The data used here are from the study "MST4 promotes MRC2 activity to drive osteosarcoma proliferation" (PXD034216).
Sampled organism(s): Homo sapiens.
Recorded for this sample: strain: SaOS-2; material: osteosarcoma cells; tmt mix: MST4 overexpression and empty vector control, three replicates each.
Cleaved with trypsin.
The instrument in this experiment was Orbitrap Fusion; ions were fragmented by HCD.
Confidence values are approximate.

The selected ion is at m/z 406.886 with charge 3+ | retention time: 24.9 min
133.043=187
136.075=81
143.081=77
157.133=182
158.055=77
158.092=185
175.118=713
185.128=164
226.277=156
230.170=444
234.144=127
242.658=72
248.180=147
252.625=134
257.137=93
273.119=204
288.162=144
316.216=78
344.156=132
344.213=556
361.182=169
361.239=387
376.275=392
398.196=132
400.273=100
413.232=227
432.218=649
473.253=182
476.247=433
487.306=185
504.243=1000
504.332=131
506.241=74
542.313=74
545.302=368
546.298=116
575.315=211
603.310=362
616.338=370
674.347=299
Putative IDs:
1. (+229.16)-NC(+57.02)VAIAADR, 99%
Modifications: a TMT 6/10/11-plex tag on the N-terminus and carbamidomethylation on C2
Matched intensity: 69%
Backbone bonds with an ion: 7 of 8
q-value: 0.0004
Protein: Proteasome subunit beta type-3 (PSMB3, P49720)
Order taken from the database: A7-D8
Fragment assignments: 504.243: b2, 175.118: y1, 432.218: y4, 344.213: b1, 230.170: whole tag, 476.247: a2, 616.338: y6, 545.302: y5, 603.310: b3, 674.347: b4, 575.315: a3, 273.119: y2-NH3, 133.043: imm. C(cam), 158.092: y1-NH3, 157.133: internal AI-CO, 361.182: y3, 185.128: internal AI, 344.156: y3-NH3, 316.216: a1, 143.081: internal AA